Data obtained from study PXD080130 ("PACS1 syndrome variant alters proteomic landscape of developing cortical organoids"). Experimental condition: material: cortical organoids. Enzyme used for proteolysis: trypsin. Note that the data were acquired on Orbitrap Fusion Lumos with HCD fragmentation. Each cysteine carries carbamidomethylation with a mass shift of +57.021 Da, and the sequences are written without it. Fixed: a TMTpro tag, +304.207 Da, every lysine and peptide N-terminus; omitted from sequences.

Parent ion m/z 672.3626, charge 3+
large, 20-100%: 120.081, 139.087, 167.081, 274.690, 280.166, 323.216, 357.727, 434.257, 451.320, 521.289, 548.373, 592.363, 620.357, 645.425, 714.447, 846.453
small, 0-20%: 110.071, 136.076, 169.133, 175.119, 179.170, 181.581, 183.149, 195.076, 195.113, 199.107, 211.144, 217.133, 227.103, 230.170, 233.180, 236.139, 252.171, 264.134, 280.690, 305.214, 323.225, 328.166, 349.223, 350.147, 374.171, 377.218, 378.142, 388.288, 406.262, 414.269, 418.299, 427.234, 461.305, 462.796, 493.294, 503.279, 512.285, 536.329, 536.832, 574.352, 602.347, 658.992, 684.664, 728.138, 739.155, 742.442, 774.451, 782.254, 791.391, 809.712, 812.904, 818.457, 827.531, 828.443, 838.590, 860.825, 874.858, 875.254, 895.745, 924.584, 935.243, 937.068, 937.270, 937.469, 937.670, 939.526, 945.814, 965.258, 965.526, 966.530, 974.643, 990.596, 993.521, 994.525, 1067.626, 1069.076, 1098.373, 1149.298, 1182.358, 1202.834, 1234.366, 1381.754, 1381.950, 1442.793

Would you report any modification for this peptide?
Yes, report phosphorylation on S9.

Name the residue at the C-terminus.
Lysine, symbol K.

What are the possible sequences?
1. ESVPEFPLS[+79.9663]PPK [high]

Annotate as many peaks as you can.
F immonium 120.081
internal PL-CO 183.149
internal PP 195.113
internal PE-CO 199.107
internal PL 211.144
internal PE 227.103
y2++ 274.690
whole tag 305.214
y3++ 323.216
y4-H3PO4++ 357.727
internal PEF 374.171
internal PLS[+79.9663] 378.142
a1 406.262
y5-H3PO4++ 414.269
b1 434.257
y1 451.320
y6-H3PO4++ 462.796
a2 493.294
b2-H2O 503.279
b2 521.289
y7-H3PO4++ 536.329
y7-H3PO4++ 13C 536.832
y2 548.373
a3 592.363
b3-H2O 602.347
b3 620.357
y3 645.425
y4-H3PO4 714.447
a5 818.457
y5-H3PO4 827.531
b5-H2O 828.443
b5 846.453
y6-H3PO4 924.584
a6 965.526
a6 13C 966.530
b6 993.521
b6 13C 994.525

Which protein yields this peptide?
Stathmin (STMN1, P16949), residues 30 to 41.